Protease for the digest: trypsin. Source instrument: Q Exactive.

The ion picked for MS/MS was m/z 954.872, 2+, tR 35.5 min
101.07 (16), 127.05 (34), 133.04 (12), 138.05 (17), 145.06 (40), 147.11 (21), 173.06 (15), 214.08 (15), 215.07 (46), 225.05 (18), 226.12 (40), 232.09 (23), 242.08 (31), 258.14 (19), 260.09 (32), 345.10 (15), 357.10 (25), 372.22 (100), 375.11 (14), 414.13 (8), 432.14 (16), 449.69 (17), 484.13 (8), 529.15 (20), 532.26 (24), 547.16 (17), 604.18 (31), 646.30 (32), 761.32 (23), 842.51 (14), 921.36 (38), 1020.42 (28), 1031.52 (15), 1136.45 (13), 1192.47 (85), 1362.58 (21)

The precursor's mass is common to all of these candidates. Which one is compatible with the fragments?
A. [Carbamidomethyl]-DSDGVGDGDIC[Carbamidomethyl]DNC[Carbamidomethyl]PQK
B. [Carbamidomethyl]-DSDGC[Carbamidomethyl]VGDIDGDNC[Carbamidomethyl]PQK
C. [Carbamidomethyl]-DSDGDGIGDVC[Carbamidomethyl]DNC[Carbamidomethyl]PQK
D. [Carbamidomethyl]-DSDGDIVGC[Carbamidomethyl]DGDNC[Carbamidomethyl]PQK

C. Counting the matched b and y ions gives 10 for A, 9 for B, 15 for C and 11 for D.

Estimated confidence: 90%
Ion assignments: 101.07 imm(Q), 133.04 imm(C(cam)), 145.06 a1, 147.11 y1, 173.06 b1, 226.12 internal PQ, 232.09 a2, 242.08 b2-H2O, 258.14 y2-NH3, 260.09 b2, 345.10 internal DGDG, 357.10 b3-H2O, 372.22 y3, 375.11 b3, 414.13 b4-H2O, 432.14 b4, 529.15 b5-H2O, 532.26 y4, 547.16 b5, 604.18 b6, 646.30 y5, 761.32 y6, 921.36 y7, 1020.42 y8, 1192.47 y10, 1362.58 y12